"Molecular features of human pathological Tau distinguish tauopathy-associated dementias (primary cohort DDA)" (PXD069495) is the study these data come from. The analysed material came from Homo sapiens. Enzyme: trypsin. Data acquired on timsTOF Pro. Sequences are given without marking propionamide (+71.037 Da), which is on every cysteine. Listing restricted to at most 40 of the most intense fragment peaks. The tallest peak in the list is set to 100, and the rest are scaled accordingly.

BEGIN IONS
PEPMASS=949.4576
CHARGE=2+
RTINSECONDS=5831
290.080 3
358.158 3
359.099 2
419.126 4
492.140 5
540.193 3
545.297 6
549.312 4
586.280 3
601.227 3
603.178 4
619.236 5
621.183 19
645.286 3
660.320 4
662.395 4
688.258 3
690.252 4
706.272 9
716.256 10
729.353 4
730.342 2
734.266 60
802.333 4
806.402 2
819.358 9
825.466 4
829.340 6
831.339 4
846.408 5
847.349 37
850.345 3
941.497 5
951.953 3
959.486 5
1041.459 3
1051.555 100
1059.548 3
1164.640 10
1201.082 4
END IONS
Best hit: DSCDELIPEYLNFIR
Conf.: 99%
Not ruled out: none in contention
Chemical formula: C84H128N20O28S
Calculated monoisotopic mass: 1896.8928 Da
Intensity explained: 76%
Backbone bonds with an ion: 7 of 14
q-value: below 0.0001
Taxon: Homo sapiens
Neutral mass: 1896.901 Da
Peptide ends: one end was not made by the enzyme
Residues the ladder does not order: D1-D4, P8-E9, N12-R15
Ion assignments:
- y8, 1051.555
- b6, 734.266
- b7, 847.349
- b5, 621.183
- b6-H2O, 716.256
- y9, 1164.640
- a7, 819.358
- a6, 706.272
- b7-H2O, 829.340
- b4, 492.140
- y5, 662.395
- y6, 825.466
- y4, 549.312
- int CD, 290.080
- int DEL, 358.158
- b3-H2O, 359.099